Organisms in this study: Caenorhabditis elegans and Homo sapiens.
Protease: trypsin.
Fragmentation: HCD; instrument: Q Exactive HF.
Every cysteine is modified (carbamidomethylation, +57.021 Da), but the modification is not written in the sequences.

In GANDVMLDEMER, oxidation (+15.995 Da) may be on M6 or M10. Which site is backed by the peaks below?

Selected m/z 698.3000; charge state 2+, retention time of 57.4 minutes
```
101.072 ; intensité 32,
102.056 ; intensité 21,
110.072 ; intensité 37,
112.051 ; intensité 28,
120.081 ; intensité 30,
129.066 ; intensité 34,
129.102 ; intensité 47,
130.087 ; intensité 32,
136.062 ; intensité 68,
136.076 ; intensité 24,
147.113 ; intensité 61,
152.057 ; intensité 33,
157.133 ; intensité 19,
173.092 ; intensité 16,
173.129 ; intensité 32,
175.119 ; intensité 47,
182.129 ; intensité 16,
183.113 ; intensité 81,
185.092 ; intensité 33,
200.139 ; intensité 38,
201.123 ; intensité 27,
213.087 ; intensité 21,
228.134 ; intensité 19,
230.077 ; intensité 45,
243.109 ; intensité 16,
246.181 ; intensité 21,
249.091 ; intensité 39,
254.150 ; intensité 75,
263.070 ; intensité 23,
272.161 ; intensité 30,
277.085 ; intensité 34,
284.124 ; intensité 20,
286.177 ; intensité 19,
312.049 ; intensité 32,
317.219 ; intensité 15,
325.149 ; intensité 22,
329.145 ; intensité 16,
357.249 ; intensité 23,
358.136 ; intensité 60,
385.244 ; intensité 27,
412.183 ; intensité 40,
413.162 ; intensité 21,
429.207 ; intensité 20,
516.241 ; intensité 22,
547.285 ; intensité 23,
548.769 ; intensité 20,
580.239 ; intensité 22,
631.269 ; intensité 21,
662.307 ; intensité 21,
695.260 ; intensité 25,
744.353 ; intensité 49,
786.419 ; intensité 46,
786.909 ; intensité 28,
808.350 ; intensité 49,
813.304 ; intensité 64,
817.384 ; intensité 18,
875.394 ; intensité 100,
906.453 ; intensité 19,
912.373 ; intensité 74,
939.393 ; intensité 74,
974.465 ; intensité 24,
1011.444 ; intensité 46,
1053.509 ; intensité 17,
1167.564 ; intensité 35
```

M10 carries the modification: GANDVMLDEM[+15.9949]ER. The fragment evidence, y_4 at 580.239, y_5 at 695.260 and y_6 at 808.350, agrees with M10 but not with M6.

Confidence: 99%
Peak identities: 101.072 is a_2, 102.056 is imm(E), 129.066 is b_2, 175.119 is y_1, 243.109 is b_3, 358.136 is b_4, 516.241 is y_4-CH4SO, 580.239 is y_4, 631.269 is y_5-CH4SO, 695.260 is y_5, 744.353 is y_6-CH4SO, 808.350 is y_6, 875.394 is y_7-CH4SO, 939.393 is y_7, 974.465 is y_8-CH4SO